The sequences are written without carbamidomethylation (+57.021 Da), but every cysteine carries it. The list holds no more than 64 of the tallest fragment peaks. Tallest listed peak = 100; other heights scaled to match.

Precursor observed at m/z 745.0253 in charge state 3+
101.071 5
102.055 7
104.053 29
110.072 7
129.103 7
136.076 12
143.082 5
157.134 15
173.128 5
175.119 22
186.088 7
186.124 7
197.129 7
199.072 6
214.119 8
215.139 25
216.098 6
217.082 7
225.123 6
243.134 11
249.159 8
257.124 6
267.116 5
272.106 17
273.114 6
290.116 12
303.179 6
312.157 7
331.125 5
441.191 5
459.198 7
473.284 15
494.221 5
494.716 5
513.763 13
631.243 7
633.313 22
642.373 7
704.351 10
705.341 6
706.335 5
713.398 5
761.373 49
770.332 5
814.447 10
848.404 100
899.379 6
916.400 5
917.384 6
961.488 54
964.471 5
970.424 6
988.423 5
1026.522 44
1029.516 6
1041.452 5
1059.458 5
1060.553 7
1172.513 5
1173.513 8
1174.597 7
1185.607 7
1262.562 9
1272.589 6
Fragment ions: y1 +R 175.119; y2 +Q 303.179; y4 +GL 473.284; y5 +C 633.313; y6 +A 704.351; y7 +G 761.373; y8 +S 848.404; y9 +L 961.488; y10 +V 1060.553; y11 +N 1174.597; b2 +EL 243.134; b8 917.384; b9 +A 988.423; b10 +A 1059.458; b11 +N 1173.513; b2-H2O 225.123; b3-H2O 312.157; b7-H2O 770.332; b8-H2O 899.379; b10-H2O 1041.452; a1 102.055; a2 215.139; int AA 143.082; int AN 186.088; int NV-CO 186.124; int SE-H2O 199.072; int NV 214.119; int SQ 216.098; int SE 217.082; int AAN 257.124; int SEN 331.125; Q immonium 101.071
Suggested sequence: ELSENSQQ(deam)AANVLSGACGLQR
Match confidence: 65%
Alternative assignments: ELSEN(deam)SQQAANVLSGACGLQR (confidence 25%); ELSENSQ(deam)QAANVLSGACGLQR (confidence 10%)
Same sequence; the site is what is uncertain.
Source protein: Acyl-coenzyme A synthetase ACSM2A, mitochondrial (ACSM2A, Q08AH3) | Location: 85-105 | Observed mass: 2232.054 Da

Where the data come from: The sample material stems from Homo sapiens. Recorded for this sample: material: liver tissue; method: LC-MS/MS, Q Exactive HF. Proteins were digested with trypsin. Note that fragmentation was by HCD.